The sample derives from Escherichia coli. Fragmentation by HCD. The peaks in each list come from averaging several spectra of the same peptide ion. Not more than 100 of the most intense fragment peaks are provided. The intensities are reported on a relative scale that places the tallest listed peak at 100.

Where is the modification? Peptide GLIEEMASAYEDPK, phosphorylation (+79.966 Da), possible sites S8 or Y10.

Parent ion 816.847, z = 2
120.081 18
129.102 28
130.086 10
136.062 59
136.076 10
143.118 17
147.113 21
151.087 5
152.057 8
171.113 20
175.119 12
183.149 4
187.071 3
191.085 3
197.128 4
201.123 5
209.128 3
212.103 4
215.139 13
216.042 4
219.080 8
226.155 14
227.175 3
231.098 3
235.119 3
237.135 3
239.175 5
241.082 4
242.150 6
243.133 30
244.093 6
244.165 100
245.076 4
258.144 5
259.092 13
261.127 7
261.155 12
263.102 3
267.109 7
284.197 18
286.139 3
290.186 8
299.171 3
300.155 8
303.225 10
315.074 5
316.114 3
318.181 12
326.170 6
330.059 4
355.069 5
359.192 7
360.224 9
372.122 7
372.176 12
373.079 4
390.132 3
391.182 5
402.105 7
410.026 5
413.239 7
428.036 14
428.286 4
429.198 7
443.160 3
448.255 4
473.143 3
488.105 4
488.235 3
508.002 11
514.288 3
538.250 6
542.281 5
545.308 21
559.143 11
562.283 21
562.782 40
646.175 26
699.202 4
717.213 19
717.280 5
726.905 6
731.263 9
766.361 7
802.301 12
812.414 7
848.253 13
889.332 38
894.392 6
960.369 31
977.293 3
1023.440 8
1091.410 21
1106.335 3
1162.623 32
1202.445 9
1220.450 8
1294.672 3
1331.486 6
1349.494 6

There is a fit between y5+ at 731.263 and y6+ at 802.301 and Y10, and none between y5+ at 731.263 and y6+ at 802.301 and S8. It is on Y10, making the peptide GLIEEMASAY(+79.97)EDPK.

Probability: 0.99
Marked peaks: y2+ at 244.165, y7+ at 889.332, y8+ at 960.369, y1-H2O+ at 129.102, y1+ at 147.113, y9+ at 1091.410, b2+ at 171.113, b3+ at 284.197, a2+ at 143.118, y2-H2O+ at 226.155, int. IEE at 372.176, y6+ at 802.301, int. AY(+79.97)ED at 559.143, y1-NH3+ at 130.086, imm Y at 136.076, y10-H2O+ at 1202.445, y5+ at 731.263, y10+ at 1220.450, b4+ at 413.239, int. EEM-H2O at 372.122, int. SAY(+79.97) at 402.105, y3+ at 359.192, y11-H2O+ at 1331.486, y11+ at 1349.494, b5+ at 542.281, int. Y(+79.97)ED at 488.105, imm Y(ph) at 216.042, int. ASAY(+79.97) at 473.143, y4+ at 488.235, int. EEM at 390.132, a5+ at 514.288